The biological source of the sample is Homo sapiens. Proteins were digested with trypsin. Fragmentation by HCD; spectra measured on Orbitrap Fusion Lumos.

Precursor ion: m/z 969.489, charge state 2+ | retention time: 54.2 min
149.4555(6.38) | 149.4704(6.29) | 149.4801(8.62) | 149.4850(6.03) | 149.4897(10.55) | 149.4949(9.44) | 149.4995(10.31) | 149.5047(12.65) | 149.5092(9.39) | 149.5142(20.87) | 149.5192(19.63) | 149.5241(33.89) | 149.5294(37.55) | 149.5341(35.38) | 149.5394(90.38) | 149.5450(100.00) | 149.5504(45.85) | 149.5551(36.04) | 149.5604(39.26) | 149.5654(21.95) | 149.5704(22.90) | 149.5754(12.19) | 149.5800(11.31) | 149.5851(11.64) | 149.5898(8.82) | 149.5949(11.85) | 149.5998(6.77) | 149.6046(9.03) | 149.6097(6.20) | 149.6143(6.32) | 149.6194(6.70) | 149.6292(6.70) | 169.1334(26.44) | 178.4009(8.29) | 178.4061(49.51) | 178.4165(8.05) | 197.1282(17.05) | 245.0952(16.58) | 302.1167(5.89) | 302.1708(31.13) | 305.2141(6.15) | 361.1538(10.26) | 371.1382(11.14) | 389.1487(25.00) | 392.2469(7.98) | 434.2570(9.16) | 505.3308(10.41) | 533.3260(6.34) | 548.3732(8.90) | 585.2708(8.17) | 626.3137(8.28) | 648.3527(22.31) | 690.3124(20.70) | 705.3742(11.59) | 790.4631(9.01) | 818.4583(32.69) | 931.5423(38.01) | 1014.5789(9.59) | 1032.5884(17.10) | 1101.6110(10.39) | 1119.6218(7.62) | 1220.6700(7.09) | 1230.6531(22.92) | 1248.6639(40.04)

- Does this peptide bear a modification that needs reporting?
  Yes. Modification list: a TMTpro tag on the N-terminus and oxidation on M11.

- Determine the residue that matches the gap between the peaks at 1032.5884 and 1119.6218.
  Difference 87.0334, in line with serine (S) (residue mass 87.0320).

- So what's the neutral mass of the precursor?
  1936.963 Da, found by subtracting 1.00728 from the m/z and multiplying the difference by 2.

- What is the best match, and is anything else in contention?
  [TMTpro]-EVDGLLTSEPM[Oxidation]GSPVS
ID confidence: good, 95%
Alternative assignments: -

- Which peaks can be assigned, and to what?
  int PM[Oxidation]G at 302.1167; y3 at 302.1708; tag ion at 305.2141; int PM[Oxidation]GS at 389.1487; b1 at 434.2570; a2 at 505.3308; b2 at 533.3260; int PM[Oxidation]GSPV at 585.2708; y7-CH4SO at 626.3137; b3 at 648.3527; y7 at 690.3124; b4 at 705.3742; a5 at 790.4631; b5 at 818.4583; b6 at 931.5423; b7-H2O at 1014.5789; b7 at 1032.5884; b8-H2O at 1101.6110; b8 at 1119.6218; a9 at 1220.6700; b9-H2O at 1230.6531; b9 at 1248.6639

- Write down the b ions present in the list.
  b1, b2, b3, b4, b5, b6, b7, b8 and b9.

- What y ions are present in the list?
  y3 and y7.

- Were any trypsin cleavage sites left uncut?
  No.